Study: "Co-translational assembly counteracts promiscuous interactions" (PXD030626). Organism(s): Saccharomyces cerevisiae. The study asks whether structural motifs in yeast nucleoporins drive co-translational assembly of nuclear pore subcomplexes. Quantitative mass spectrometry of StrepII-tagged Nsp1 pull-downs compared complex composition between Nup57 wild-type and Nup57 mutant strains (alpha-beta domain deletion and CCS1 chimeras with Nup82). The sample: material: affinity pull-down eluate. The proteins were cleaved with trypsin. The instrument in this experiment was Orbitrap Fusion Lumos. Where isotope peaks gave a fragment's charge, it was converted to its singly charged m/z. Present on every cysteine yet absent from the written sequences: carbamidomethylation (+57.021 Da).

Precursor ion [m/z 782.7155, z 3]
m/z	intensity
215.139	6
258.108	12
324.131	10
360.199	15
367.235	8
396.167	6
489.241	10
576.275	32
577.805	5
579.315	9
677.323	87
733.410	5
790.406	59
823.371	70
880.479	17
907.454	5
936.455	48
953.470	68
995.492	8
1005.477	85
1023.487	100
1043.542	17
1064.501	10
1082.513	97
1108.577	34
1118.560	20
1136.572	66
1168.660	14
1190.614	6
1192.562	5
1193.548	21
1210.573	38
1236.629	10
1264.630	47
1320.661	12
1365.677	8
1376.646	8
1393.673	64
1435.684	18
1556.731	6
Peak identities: 360.199 y3 | 489.241 y4 | 576.275 y5 | 677.323 y6 | 790.406 y7 | 953.470 y8 | 1082.513 y9 | 1210.573 y10 | 324.131 b3 | 823.371 b7 | 936.455 b8 | 1023.487 b9 | 1136.572 b10 | 1264.630 b11 | 1393.673 b12 | 1556.731 b13 | 1064.501 y9-H2O | 1192.562 y10-H2O | 1193.548 y10-NH3 | 1005.477 b9-H2O | 1118.560 b10-H2O | 1376.646 b12-NH3 | 995.492 a9 | 1108.577 a10 | 1236.629 a11 | 1365.677 a12 | 215.139 int LT | 258.108 int QE
Likeliest peptide: (+27.99)-TGHIRDDISIQEYLTSEANR
Match probability: 85%
Also possible: other (15%)
Elemental formula: C98H156N30O37 | Error: -0.0 ppm | Explained intensity: 89% | From protein: Acetyl-CoA carboxylase (ACC1, Q00955) | Location: 1344-1363 | Species: Saccharomyces cerevisiae